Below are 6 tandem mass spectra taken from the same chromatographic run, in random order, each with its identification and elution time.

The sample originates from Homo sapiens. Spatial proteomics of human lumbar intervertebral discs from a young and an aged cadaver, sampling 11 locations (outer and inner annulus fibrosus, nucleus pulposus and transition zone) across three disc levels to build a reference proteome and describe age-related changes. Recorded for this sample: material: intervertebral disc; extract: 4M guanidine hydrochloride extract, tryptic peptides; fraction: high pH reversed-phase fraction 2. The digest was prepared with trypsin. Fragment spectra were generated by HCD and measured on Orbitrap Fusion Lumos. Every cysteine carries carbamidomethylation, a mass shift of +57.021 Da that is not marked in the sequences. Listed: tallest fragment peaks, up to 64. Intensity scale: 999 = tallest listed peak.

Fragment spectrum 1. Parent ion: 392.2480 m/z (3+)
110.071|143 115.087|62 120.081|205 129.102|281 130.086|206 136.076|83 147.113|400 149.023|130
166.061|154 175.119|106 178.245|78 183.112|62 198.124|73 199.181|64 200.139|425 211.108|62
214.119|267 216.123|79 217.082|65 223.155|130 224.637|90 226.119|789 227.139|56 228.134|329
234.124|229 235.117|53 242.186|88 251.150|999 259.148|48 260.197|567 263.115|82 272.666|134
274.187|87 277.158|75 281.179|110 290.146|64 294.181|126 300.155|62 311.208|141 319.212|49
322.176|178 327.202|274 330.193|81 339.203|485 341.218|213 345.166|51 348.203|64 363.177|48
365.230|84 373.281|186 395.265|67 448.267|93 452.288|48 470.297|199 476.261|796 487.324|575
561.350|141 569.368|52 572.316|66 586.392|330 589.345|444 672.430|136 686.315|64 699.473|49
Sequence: LHPQIVNLLK, probability 99%
What each peak is:
110.071|143(imm H) 115.087|62(n/a) 120.081|205(n/a) 129.102|281(y_1-H2O) 130.086|206(y_1-NH3) 136.076|83(n/a) 147.113|400(y_1) 149.023|130(n/a)
166.061|154(n/a) 175.119|106(n/a) 178.245|78(n/a) 183.112|62(n/a) 198.124|73(int(PQ-CO)) 199.181|64(n/a) 200.139|425(int(NL-CO)) 211.108|62(n/a)
214.119|267(int(VN)) 216.123|79(n/a) 217.082|65(n/a) 223.155|130(a_2) 224.637|90(n/a) 226.119|789(int(PQ)) 227.139|56(n/a) 228.134|329(int(NL))
234.124|229(n/a) 235.117|53(int(HP)) 242.186|88(y_2-H2O) 251.150|999(b_2) 259.148|48(n/a) 260.197|567(y_2) 263.115|82(n/a) 272.666|134(n/a)
274.187|87(n/a) 277.158|75(n/a) 281.179|110(n/a) 290.146|64(n/a) 294.181|126(n/a) 300.155|62(n/a) 311.208|141(n/a) 319.212|49(n/a)
322.176|178(n/a) 327.202|274(int(IVN)) 330.193|81(b_3-H2O) 339.203|485(int(PQI)) 341.218|213(int(QIV)) 345.166|51(n/a) 348.203|64(b_3) 363.177|48(int(HPQ))
365.230|84(n/a) 373.281|186(y_3) 395.265|67(n/a) 448.267|93(a_4) 452.288|48(n/a) 470.297|199(y_4-NH3) 476.261|796(b_4) 487.324|575(y_4)
561.350|141(a_5) 569.368|52(y_5-NH3) 572.316|66(b_5-NH3) 586.392|330(y_5) 589.345|444(b_5) 672.430|136(n/a) 686.315|64(n/a) 699.473|49(y_6)
Elution time: 77.6 minutes

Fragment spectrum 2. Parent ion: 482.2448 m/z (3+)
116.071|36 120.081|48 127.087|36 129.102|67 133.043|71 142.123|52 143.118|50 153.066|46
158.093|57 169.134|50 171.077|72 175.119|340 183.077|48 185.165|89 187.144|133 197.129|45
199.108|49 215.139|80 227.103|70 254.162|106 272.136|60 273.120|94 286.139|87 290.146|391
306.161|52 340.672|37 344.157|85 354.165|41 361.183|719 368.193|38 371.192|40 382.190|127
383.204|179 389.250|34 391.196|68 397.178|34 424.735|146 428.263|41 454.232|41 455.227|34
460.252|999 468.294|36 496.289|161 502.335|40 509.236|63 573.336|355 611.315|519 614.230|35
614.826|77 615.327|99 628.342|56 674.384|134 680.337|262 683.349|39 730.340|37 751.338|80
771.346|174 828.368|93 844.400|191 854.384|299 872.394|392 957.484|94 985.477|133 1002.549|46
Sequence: RPEIDCTLVAN(deam)R, probability 99%
What each peak is:
116.071|36(n/a) 120.081|48(n/a) 127.087|36(n/a) 129.102|67(n/a) 133.043|71(imm C(cam)) 142.123|52(n/a) 143.118|50(n/a) 153.066|46(n/a)
158.093|57(y_1-NH3) 169.134|50(n/a) 171.077|72(n/a) 175.119|340(y_1) 183.077|48(n/a) 185.165|89(n/a) 187.144|133(int(TL-CO)) 197.129|45(int(TL-H2O))
199.108|49(int(PE-CO)) 215.139|80(int(TL)) 227.103|70(int(PE)) 254.162|106(b_2) 272.136|60(y_2-H2O) 273.120|94(y_2-NH3) 286.139|87(int(VAN(deam))) 290.146|391(y_2)
306.161|52(b_5(2+)) 340.672|37(n/a) 344.157|85(y_3-NH3) 354.165|41(n/a) 361.183|719(y_3) 368.193|38(n/a) 371.192|40(n/a) 382.190|127(n/a)
383.204|179(b_3) 389.250|34(n/a) 391.196|68(n/a) 397.178|34(n/a) 424.735|146(n/a) 428.263|41(n/a) 454.232|41(n/a) 455.227|34(n/a)
460.252|999(y_4) 468.294|36(a_4) 496.289|161(b_4) 502.335|40(n/a) 509.236|63(n/a) 573.336|355(y_5) 611.315|519(b_5) 614.230|35(n/a)
614.826|77(n/a) 615.327|99(n/a) 628.342|56(n/a) 674.384|134(y_6) 680.337|262(n/a) 683.349|39(n/a) 730.340|37(n/a) 751.338|80(n/a)
771.346|174(b_6) 828.368|93(n/a) 844.400|191(a_7) 854.384|299(b_7-H2O) 872.394|392(b_7) 957.484|94(a_8) 985.477|133(b_8) 1002.549|46(n/a)
Elution time: 43.1 minutes

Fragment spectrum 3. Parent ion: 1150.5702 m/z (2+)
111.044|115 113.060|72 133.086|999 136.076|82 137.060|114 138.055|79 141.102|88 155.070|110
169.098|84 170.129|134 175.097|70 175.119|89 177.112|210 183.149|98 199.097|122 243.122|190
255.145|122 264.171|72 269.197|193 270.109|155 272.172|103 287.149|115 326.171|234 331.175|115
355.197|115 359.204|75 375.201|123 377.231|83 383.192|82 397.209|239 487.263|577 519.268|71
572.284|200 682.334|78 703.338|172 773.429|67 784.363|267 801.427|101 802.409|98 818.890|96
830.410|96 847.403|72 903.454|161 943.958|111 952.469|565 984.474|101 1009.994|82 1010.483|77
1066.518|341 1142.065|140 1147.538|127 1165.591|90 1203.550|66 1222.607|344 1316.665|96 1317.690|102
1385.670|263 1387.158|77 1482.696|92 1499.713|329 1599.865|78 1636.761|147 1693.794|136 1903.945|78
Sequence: APLDPLGHNYGVYTVTDQSPR, probability 99%
What each peak is:
111.044|115(n/a) 113.060|72(n/a) 133.086|999(n/a) 136.076|82(imm Y) 137.060|114(n/a) 138.055|79(n/a) 141.102|88(a_2) 155.070|110(n/a)
169.098|84(b_2) 170.129|134(n/a) 175.097|70(n/a) 175.119|89(y_1) 177.112|210(n/a) 183.149|98(n/a) 199.097|122(n/a) 243.122|190(n/a)
255.145|122(y_2-NH3) 264.171|72(b_3-H2O) 269.197|193(n/a) 270.109|155(n/a) 272.172|103(y_2) 287.149|115(n/a) 326.171|234(int(PLD)) 331.175|115(n/a)
355.197|115(n/a) 359.204|75(y_3) 375.201|123(n/a) 377.231|83(n/a) 383.192|82(int(DPLG)) 397.209|239(b_4) 487.263|577(y_4) 519.268|71(int(PLGHN))
572.284|200(n/a) 682.334|78(int(PLGHNY)) 703.338|172(y_6) 773.429|67(a_8) 784.363|267(n/a) 801.427|101(b_8) 802.409|98(y_7) 818.890|96(y_14(2+))
830.410|96(n/a) 847.403|72(y_15(2+)) 903.454|161(y_8) 943.958|111(y_17-NH3(2+)) 952.469|565(y_17(2+)) 984.474|101(n/a) 1009.994|82(n/a) 1010.483|77(n/a)
1066.518|341(y_9) 1142.065|140(prec-NH3(2+)) 1147.538|127(n/a) 1165.591|90(y_10) 1203.550|66(n/a) 1222.607|344(y_11) 1316.665|96(n/a) 1317.690|102(n/a)
1385.670|263(y_12) 1387.158|77(n/a) 1482.696|92(y_13-NH3) 1499.713|329(y_13) 1599.865|78(n/a) 1636.761|147(y_14) 1693.794|136(y_15) 1903.945|78(y_17)
Elution time: 148.8 minutes

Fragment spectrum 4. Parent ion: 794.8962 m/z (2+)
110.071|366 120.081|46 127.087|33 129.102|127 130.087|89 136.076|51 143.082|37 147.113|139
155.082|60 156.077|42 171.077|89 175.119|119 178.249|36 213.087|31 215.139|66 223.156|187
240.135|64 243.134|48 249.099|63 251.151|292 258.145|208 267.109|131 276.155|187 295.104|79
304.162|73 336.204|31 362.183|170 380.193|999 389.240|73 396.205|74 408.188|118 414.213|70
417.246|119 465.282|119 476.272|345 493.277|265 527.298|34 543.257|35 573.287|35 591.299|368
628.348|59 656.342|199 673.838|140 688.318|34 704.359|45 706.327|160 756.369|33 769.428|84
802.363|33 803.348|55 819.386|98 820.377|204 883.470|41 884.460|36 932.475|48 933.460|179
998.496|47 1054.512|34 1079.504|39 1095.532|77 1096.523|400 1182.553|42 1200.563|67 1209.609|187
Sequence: LEHLYLNN(deam)N(deam)SIEK, probability 99%
What each peak is:
110.071|366(imm H) 120.081|46(n/a) 127.087|33(n/a) 129.102|127(y_1-H2O) 130.087|89(y_1-NH3) 136.076|51(imm Y) 143.082|37(n/a) 147.113|139(y_1)
155.082|60(n/a) 156.077|42(n/a) 171.077|89(n/a) 175.119|119(n/a) 178.249|36(n/a) 213.087|31(n/a) 215.139|66(a_2) 223.156|187(int(HL-CO))
240.135|64(n/a) 243.134|48(b_2) 249.099|63(int(EH-H2O)) 251.151|292(int(HL)) 258.145|208(y_2-H2O) 267.109|131(int(EH)) 276.155|187(y_2) 295.104|79(n/a)
304.162|73(n/a) 336.204|31(n/a) 362.183|170(b_3-H2O) 380.193|999(b_3) 389.240|73(y_3) 396.205|74(n/a) 408.188|118(n/a) 414.213|70(int(HLY))
417.246|119(n/a) 465.282|119(a_4) 476.272|345(y_4) 493.277|265(b_4) 527.298|34(int(HLYL)) 543.257|35(int(EHLY)) 573.287|35(y_5-H2O) 591.299|368(y_5)
628.348|59(a_5) 656.342|199(b_5) 673.838|140(y_11(2+)) 688.318|34(y_6-H2O) 704.359|45(n/a) 706.327|160(y_6) 756.369|33(n/a) 769.428|84(b_6)
802.363|33(y_7-H2O) 803.348|55(y_7-NH3) 819.386|98(n/a) 820.377|204(y_7) 883.470|41(b_7) 884.460|36(n/a) 932.475|48(n/a) 933.460|179(y_8)
998.496|47(b_8) 1054.512|34(n/a) 1079.504|39(n/a) 1095.532|77(n/a) 1096.523|400(y_9) 1182.553|42(b_10-H2O) 1200.563|67(b_10) 1209.609|187(y_10)
Elution time: 65.6 minutes

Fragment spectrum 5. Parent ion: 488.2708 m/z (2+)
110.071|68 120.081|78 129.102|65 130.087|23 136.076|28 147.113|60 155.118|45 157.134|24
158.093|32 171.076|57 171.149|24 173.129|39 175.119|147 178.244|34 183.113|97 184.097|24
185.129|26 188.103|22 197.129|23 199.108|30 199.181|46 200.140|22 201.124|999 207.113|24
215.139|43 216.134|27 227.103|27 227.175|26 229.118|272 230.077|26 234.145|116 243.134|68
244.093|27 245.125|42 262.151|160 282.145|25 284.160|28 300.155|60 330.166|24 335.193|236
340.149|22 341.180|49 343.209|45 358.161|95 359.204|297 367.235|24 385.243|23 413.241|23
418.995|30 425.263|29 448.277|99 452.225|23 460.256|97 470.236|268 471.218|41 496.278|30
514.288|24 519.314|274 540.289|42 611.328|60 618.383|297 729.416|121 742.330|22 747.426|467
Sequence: N(deam)LQ(deam)VALTSK, probability 98%
What each peak is:
110.071|68(n/a) 120.081|78(n/a) 129.102|65(y_1-H2O) 130.087|23(y_1-NH3) 136.076|28(n/a) 147.113|60(y_1) 155.118|45(n/a) 157.134|24(int(AL-CO))
158.093|32(n/a) 171.076|57(n/a) 171.149|24(n/a) 173.129|39(n/a) 175.119|147(n/a) 178.244|34(n/a) 183.113|97(n/a) 184.097|24(n/a)
185.129|26(int(AL)) 188.103|22(n/a) 197.129|23(int(LT-H2O)) 199.108|30(n/a) 199.181|46(n/a) 200.140|22(n/a) 201.124|999(a_2) 207.113|24(n/a)
215.139|43(int(LT)) 216.134|27(y_2-H2O) 227.103|27(n/a) 227.175|26(n/a) 229.118|272(b_2) 230.077|26(n/a) 234.145|116(y_2) 243.134|68(int(LQ(deam)))
244.093|27(n/a) 245.125|42(n/a) 262.151|160(n/a) 282.145|25(n/a) 284.160|28(n/a) 300.155|60(int(Q(deam)VA)) 330.166|24(a_3) 335.193|236(y_3)
340.149|22(b_3-H2O) 341.180|49(n/a) 343.209|45(n/a) 358.161|95(b_3) 359.204|297(n/a) 367.235|24(n/a) 385.243|23(int(VALT)) 413.241|23(int(LQ(deam)VA))
418.995|30(n/a) 425.263|29(n/a) 448.277|99(y_4) 452.225|23(n/a) 460.256|97(n/a) 470.236|268(n/a) 471.218|41(n/a) 496.278|30(n/a)
514.288|24(n/a) 519.314|274(y_5) 540.289|42(n/a) 611.328|60(n/a) 618.383|297(y_6) 729.416|121(y_7-H2O) 742.330|22(n/a) 747.426|467(y_7)
Elution time: 88.0 minutes

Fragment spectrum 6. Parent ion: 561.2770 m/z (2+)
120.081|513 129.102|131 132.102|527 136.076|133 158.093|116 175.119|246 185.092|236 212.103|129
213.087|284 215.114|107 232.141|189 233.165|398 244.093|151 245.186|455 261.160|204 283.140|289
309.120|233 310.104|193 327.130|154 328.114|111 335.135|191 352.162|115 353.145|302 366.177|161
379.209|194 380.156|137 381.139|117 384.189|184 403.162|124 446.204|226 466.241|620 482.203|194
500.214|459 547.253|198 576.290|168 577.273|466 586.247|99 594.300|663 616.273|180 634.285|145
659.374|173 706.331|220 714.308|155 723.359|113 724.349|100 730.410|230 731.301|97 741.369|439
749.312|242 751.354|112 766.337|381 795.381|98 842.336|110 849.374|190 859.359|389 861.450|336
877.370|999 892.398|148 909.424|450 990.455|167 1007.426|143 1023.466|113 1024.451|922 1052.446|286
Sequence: YPGQTSN(deam)QII, probability 95%
What each peak is:
120.081|513(n/a) 129.102|131(n/a) 132.102|527(y_1) 136.076|133(imm Y) 158.093|116(n/a) 175.119|246(n/a) 185.092|236(n/a) 212.103|129(n/a)
213.087|284(n/a) 215.114|107(n/a) 232.141|189(n/a) 233.165|398(n/a) 244.093|151(n/a) 245.186|455(y_2) 261.160|204(n/a) 283.140|289(int(PGQ))
309.120|233(n/a) 310.104|193(n/a) 327.130|154(n/a) 328.114|111(n/a) 335.135|191(n/a) 352.162|115(n/a) 353.145|302(n/a) 366.177|161(n/a)
379.209|194(n/a) 380.156|137(n/a) 381.139|117(n/a) 384.189|184(int(PGQT)) 403.162|124(n/a) 446.204|226(b_4) 466.241|620(n/a) 482.203|194(n/a)
500.214|459(n/a) 547.253|198(b_5) 576.290|168(n/a) 577.273|466(n/a) 586.247|99(int(PGQTSN(deam))) 594.300|663(n/a) 616.273|180(b_6-H2O) 634.285|145(b_6)
659.374|173(n/a) 706.331|220(n/a) 714.308|155(n/a) 723.359|113(n/a) 724.349|100(n/a) 730.410|230(n/a) 731.301|97(b_7-H2O) 741.369|439(n/a)
749.312|242(b_7) 751.354|112(n/a) 766.337|381(n/a) 795.381|98(n/a) 842.336|110(n/a) 849.374|190(a_8) 859.359|389(b_8-H2O) 861.450|336(n/a)
877.370|999(b_8) 892.398|148(n/a) 909.424|450(n/a) 990.455|167(b_9) 1007.426|143(n/a) 1023.466|113(n/a) 1024.451|922(n/a) 1052.446|286(n/a)
Elution time: 89.2 minutes